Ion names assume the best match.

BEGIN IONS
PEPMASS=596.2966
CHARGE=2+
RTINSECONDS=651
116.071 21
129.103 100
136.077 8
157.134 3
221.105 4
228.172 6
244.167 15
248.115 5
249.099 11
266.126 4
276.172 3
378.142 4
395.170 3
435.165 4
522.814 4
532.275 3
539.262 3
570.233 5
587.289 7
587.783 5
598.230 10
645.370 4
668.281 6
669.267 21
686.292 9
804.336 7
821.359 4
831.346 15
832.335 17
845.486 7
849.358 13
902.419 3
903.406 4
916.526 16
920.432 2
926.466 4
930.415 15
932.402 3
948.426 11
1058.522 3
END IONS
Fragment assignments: 116.07 is y1, 136.08 is imm Y, 228.17 is int(VK), 244.17 is y2, 248.12 is b2-H2O, 249.10 is b2-NH3, 266.13 is b2, 378.14 is b3-NH3, 395.17 is b3, 435.17 is b4-NH3, 587.29 is p-H2O++, 587.78 is p-NH3++, 598.23 is b5-NH3, 668.28 is b6-H2O, 669.27 is b6-NH3, 686.29 is b6, 821.36 is a7, 831.35 is b7-H2O, 832.34 is b7-NH3, 849.36 is b7, 920.43 is a8, 926.47 is y8, 930.42 is b8-H2O, 948.43 is b8
Putative peptide: QHEGYAYVKP (almost certain, 99%)
Mods: none | Elemental formula: C55H78N14O16 | Calculated monoisotopic mass: 1190.5720 Da | Precursor error: +5.6 ppm | Share of listed intensity explained: 57% | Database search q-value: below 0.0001 | From protein: DsrE/DsrF-like family (DEACI_1552, A0A8S0W884) | Species: Acididesulfobacillus acetoxydans | Neutral mass: 1190.579 Da

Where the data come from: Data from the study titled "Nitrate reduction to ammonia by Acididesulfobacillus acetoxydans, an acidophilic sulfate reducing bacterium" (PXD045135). Species: Acididesulfobacillus acetoxydans. Conditions of this sample: strain: DSM 29876; material: cells; medium: anoxic basal medium with glycerol and yeast extract; time: mid-exponential phase; treatment: nitrate as electron acceptor (20 mM nitrate). enzyme=trypsin. Instrument: Orbitrap Exploris 480 (fragmentation by HCD).